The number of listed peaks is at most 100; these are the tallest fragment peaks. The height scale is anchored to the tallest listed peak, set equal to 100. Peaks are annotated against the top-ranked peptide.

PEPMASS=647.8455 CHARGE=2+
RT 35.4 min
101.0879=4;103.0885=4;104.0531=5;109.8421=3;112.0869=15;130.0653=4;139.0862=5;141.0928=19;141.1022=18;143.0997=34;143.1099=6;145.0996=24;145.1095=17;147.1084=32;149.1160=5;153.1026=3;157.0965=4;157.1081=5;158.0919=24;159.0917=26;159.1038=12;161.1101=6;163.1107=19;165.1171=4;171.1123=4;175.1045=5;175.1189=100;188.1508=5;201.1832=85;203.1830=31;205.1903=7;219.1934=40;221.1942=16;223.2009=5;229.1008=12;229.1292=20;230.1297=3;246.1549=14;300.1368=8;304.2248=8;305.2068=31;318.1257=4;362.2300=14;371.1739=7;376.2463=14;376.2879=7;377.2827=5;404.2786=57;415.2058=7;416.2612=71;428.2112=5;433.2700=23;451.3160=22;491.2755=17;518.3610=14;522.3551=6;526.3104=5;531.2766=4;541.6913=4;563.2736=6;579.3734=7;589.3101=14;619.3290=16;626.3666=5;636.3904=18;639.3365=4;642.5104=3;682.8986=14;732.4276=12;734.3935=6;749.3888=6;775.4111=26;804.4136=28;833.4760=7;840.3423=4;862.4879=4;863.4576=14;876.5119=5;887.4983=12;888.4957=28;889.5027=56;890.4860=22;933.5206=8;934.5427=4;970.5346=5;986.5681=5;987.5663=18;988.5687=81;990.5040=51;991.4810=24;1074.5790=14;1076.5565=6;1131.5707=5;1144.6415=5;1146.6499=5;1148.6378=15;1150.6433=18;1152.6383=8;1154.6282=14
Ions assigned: {"imm(M)": 104.0531, "imm(R-NH3)": 112.0869, "y1-H2O": 157.1081, "y1-NH3": 158.0919, "imm(W)": 159.0917, "y1": 175.1189, "y2-NH3": 229.1292, "y2-NH3 iso1": 230.1297, "y2": 246.1549, "b1": 376.2463, "y3-NH3": 415.2058, "b2": 491.2755, "y4": 563.2736, "b3": 619.3290, "precursor-NH3^2+": 639.3365, "y6": 804.4136, "b5": 863.4576}
Sequence: [+304.2054]-ADQLMWAR, 99%
Chemical formula: C50[13C]7H91N16[15N]O15S
Calculated monoisotopic mass: 1293.6806 Da
Share of listed intensity explained: 20%
Neutral mass: 1293.676 Da
Order taken from the database: none

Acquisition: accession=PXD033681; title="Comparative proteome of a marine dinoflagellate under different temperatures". The sample was obtained from Prorocentrum donghaiense. Experimental condition: material: cells; medium: K medium in filtered seawater (30 psu); itraq mix: 19, 22, 25 and 28 °C, two biological replicates each. Proteins were proteolysed with trypsin. Acquired on Q Exactive with HCD.